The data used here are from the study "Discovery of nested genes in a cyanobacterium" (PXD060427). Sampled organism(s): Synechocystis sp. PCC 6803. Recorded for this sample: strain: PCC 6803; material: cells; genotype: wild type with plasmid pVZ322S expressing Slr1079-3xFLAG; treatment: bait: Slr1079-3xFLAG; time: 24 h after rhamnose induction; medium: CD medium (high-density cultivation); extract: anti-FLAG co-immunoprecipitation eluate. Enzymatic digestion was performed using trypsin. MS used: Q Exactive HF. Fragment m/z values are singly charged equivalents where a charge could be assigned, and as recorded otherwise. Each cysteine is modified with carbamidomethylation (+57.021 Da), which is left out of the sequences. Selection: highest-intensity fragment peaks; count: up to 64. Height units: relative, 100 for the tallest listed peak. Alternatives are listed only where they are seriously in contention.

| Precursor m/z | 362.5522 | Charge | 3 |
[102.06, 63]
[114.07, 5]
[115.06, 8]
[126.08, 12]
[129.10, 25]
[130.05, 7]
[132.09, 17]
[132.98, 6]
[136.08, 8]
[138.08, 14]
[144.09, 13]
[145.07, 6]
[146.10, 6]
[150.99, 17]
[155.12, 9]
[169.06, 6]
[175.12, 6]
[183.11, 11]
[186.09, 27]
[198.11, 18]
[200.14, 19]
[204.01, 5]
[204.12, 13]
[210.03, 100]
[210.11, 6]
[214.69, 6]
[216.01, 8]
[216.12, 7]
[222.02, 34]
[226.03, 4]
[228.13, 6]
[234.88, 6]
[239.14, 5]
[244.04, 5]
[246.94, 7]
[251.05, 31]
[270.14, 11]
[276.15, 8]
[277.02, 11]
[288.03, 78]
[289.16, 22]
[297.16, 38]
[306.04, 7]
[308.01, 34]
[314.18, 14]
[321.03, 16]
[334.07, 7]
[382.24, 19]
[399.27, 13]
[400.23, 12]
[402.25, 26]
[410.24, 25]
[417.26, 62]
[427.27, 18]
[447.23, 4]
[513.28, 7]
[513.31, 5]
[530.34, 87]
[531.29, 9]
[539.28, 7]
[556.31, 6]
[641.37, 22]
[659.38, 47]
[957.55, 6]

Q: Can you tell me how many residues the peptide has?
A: Number of residues: 9.

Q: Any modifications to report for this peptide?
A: No, none.

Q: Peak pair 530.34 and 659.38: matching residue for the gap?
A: Peak-to-peak difference 129.04; matches glutamate (E), residue mass 129.04.

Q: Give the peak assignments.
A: y3 = 417.26, y4 = 530.34, y5 = 659.38, y8 = 957.55, b2 = 200.14, b3 = 314.18, b4 = 427.27, b5 = 556.31, y1-H2O = 129.10, y3-NH3 = 400.23, y4-NH3 = 513.31, y5-H2O = 641.37, b2-NH3 = 183.11, b3-NH3 = 297.16, b4-NH3 = 410.24, b5-NH3 = 539.28, b5-NH3^2+ = 270.14, a4 = 399.27, internal EINR = 513.28, immonium E = 102.06

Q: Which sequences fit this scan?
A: KANIEINRK
Confidence in the match: confident
Alternatives: none

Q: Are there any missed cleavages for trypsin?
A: Cleavage was missed after K1 and R8, for a total of 2.

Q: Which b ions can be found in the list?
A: b2, b3, b4 and b5.

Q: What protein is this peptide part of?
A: Large ribosomal subunit protein bL20 (rplT, P48957), residues 85 to 93.

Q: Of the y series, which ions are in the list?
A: y3, y4, y5 and y8.